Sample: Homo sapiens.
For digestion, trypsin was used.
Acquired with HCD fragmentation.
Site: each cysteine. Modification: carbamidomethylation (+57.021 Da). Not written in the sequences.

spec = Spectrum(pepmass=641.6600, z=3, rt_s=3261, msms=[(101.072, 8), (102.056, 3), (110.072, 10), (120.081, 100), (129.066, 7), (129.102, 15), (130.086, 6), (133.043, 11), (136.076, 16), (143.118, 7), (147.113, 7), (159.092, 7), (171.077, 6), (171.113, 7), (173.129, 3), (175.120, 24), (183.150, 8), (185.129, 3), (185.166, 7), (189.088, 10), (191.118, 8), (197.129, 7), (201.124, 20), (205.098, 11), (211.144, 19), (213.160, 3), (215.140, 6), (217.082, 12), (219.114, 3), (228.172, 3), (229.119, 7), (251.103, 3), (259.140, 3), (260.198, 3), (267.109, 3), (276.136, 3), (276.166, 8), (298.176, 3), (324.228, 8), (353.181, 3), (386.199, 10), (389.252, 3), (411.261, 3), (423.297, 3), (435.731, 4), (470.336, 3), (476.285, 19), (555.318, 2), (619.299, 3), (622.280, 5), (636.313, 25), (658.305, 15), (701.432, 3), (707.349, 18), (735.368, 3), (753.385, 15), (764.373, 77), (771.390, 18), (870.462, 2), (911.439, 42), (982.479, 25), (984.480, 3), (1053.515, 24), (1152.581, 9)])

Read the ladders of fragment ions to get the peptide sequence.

The precursor ion (m/z 641.6600, charge 3+) has a neutral mass of 1921.958 Da.

Stepping through the y ions from the C-terminus, beginning from water plus a proton (19.018):
y1 175.120: +156.102 = R
y2 276.166: +101.046 = T
y3 389.252: +113.086 = L/I
y4 476.285: +87.033 = S
y5 636.313: +160.028 = C(+57.02)
y6 707.349: +71.036 = A
y7 764.373: +57.024 = G
y8 911.439: +147.066 = F
y9 982.479: +71.040 = A
y10 1053.515: +71.036 = A
y11 1152.581: +99.066 = V
From the last y ion up to MH+: 770.38 = an open gap

Series: b; read from: N-terminus; start: a proton (1.007):
b2 217.082: +216.075 = possibly D + T, or E + S (order not shown)
b? 658.305: +441.223 = an open gap
b? 771.390: +113.085 = L/I
b? 870.462: +99.072 = V

Result: (216.075 Da)(441.223 Da)LVAAFGACSLTR, incomplete where a mass is shown. Any L could be I.

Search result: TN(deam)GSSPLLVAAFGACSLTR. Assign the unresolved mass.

- TN(deam): calculated 216.075, observed 216.075
- GSSPL: calculated 441.222, observed 441.223
The peptide's calculated mass is 1921.957 Da.

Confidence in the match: 0.99
Matched peaks: [(101.072, "internal-GA-CO"), (120.081, "F immonium"), (129.066, "internal-GA"), (133.043, "C(cam) immonium"), (143.118, "internal-VA-CO"), (171.113, "internal-VA"), (173.129, "internal-SL-CO"), (175.120, "y1"), (183.150, "internal-PL-CO"), (185.166, "internal-LV-CO"), (189.088, "a2"), (191.118, "internal-AF-CO"), (197.129, "internal-LT-H2O"), (201.124, "internal-SL"), (205.098, "internal-FG"), (211.144, "internal-PL"), (213.160, "internal-LV"), (215.140, "internal-LT"), (217.082, "b2"), (219.114, "internal-AF"), (259.140, "y2-NH3"), (276.136, "internal-AFG"), (276.166, "y2"), (298.176, "internal-SPL"), (324.228, "internal-PLL"), (389.252, "y3"), (411.261, "internal-SPLL"), (423.297, "internal-PLLV"), (476.285, "y4"), (636.313, "y5"), (658.305, "b7"), (707.349, "y6"), (753.385, "b8-H2O"), (764.373, "y7"), (771.390, "b8"), (870.462, "b9"), (911.439, "y8"), (982.479, "y9"), (1053.515, "y10"), (1152.581, "y11")]